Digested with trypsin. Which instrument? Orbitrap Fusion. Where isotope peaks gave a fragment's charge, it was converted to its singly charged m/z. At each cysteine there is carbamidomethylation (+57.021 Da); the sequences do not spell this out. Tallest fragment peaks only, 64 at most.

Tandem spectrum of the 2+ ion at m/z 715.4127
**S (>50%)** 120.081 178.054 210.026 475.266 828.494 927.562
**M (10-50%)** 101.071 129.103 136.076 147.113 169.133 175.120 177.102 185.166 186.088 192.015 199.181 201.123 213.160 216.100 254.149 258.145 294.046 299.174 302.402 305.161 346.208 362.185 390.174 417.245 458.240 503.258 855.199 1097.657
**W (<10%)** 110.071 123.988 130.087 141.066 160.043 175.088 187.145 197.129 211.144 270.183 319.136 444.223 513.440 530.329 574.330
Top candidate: AGGFGIVIGQLAAQK
Posterior probability: 99%
Other possibilities: none
Theoretical neutral mass: 1428.8089 Da
Error: +1.4 ppm
Intensity explained: 55%
Observed mass: 1428.811 Da
Order not shown by the fragments: A1-G3, I8-Q10, A13-Q14
Peak identities: 101.071: a2; 120.081: imm(F); 129.103: y1-H2O; 130.087: y1-NH3; 147.113: y1; 185.166: int(IV-CO); 186.088: b3; 213.160: int(IV); 258.145: y2-NH3; 270.183: int(GIV); 299.174: int(IGQ); 346.208: y3; 390.174: b5; 417.245: y4; 475.266: a6; 503.258: b6; 530.329: y5; 828.494: y8; 927.562: y9; 1097.657: y11